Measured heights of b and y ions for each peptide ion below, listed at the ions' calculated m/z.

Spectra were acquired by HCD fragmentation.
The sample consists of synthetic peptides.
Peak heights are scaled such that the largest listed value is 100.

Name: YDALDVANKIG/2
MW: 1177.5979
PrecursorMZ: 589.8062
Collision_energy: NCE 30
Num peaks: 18
189.123 8 y2
279.098 100 b2
317.218 14 y3
350.135 87 b3
431.261 11 y4
463.219 5 b4
495.748 2 b9++
502.298 24 y5
578.246 13 b5
601.367 16 y6
677.314 8 b6
716.394 39 y7
748.351 5 b7
829.478 14 y8
862.394 5 b8
900.515 19 y9
990.489 6 b9
1015.542 10 y10

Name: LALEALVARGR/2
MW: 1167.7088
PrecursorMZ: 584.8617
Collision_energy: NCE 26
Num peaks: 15
175.119 35 y1
185.128 45 b2
232.140 14 y2
371.738 100 y7++
427.255 20 b4
436.259 18 y8++
459.279 11 y4
492.801 60 y9++
498.292 40 b5
528.320 34 y10++
611.376 17 b6
742.468 14 y7
871.511 14 y8
937.583 14 b9
994.604 18 b10

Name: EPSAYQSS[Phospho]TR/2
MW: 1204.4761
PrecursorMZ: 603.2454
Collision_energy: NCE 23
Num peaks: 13
175.119 13 y1
227.103 2 b2
276.167 9 y2
411.163 17 y6++
446.682 16 y7++
490.198 53 y8++
538.724 15 y9++
548.235 5 b5
658.256 87 y5
676.294 3 b6
821.319 100 y6
892.356 19 y7
979.388 23 y8

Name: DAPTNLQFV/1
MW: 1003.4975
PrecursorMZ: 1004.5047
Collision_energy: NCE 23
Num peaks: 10
265.155 1 y2
393.213 9 y3
499.215 9 b5
506.297 5 y4
612.299 67 b6
620.340 6 y5
740.357 50 b7
818.441 100 y7
887.426 52 b8
889.478 2 y8

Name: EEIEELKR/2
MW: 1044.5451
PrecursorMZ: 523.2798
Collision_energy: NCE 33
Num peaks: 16
175.119 31 y1
259.092 64 b2
273.174 1 y4++
303.214 17 y2
337.695 12 y5++
372.177 12 b3
394.237 50 y6++
416.298 28 y3
458.759 11 y7++
501.219 3 b4
545.341 55 y4
630.262 2 b5
674.383 100 y5
787.467 67 y6
871.441 1 b7
916.510 5 y7

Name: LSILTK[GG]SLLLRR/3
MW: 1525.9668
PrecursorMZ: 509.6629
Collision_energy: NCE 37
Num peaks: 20
175.119 20 y1
201.123 22 b2
314.207 4 b3
379.256 3 y6++
444.304 2 y3
500.325 9 y7++
542.342 8 b9++
550.849 51 y8++
557.388 2 y4
598.884 10 b10++
607.391 85 y9++
663.933 57 y10++
670.472 2 y5
707.449 100 y11++
757.504 5 y6
770.477 2 b6
999.642 1 y7
1083.677 8 b9
1100.690 2 y8
1196.761 3 b10

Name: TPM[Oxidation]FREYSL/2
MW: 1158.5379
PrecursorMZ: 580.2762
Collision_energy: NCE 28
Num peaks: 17
132.102 12 y1
199.108 10 b2
219.134 21 y2
382.197 1 y3
389.681 2 b6++
471.213 8 b7++
481.226 4 y7++
514.729 13 b8++
529.752 100 y8++
649.313 2 b5
667.341 7 y5
778.355 6 b6
814.409 22 y6
941.419 13 b7
961.445 27 y7
1028.451 8 b8
1058.498 7 y8

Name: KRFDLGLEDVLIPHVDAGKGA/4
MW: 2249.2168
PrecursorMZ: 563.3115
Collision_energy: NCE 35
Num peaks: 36
147.076 10 y2
274.153 6 b4++
275.171 5 y3
285.203 2 b2
330.695 5 b5++
332.193 4 y4
359.206 9 b6++
377.696 21 y8++
403.230 11 y5
415.748 19 b7++
426.222 100 y9++
432.272 1 b3
480.269 12 b8++
482.764 17 y10++
518.257 14 y6
537.783 37 b9++
539.306 14 y11++
545.307 2 b14+++
547.299 19 b4
587.317 15 b10++
588.840 6 y12++
617.325 16 y7
643.859 10 b11++
646.354 9 y13++
660.383 11 b5
700.401 12 b12++
710.875 4 y14++
717.404 39 b6
754.384 8 y8
830.488 15 b7
851.437 60 y9
959.531 3 b8
964.521 5 y10
1074.558 5 b9
1077.605 2 y11
1173.626 2 b10

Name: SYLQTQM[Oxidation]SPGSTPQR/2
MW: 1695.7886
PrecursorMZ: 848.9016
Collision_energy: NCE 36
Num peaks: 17
175.119 18 y1
251.103 74 b2
303.178 2 y2
364.187 16 b3
371.696 3 y7++
400.230 59 y3
492.245 3 b4
501.278 18 y4
588.310 8 y5
593.293 4 b5
645.331 11 y6
742.384 100 y7
829.416 61 y8
976.452 22 y9
1104.510 14 y10
1205.558 22 y11
1333.616 6 y12

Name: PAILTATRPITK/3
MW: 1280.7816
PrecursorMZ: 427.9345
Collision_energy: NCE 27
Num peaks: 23
147.113 24 y1
169.097 86 b2
248.160 15 y2
282.181 33 b3
358.227 2 y6++
393.745 6 y7++
395.265 9 b4
412.753 13 b8++
444.269 46 y8++
458.297 9 y4
461.279 4 b9++
496.313 2 b5
500.811 92 y9++
517.821 10 b10++
557.353 90 y10++
568.345 6 b11++
592.872 100 y11++
614.398 6 y5
715.446 18 y6
786.483 30 y7
824.499 2 b8
887.531 75 y8
1000.615 28 y9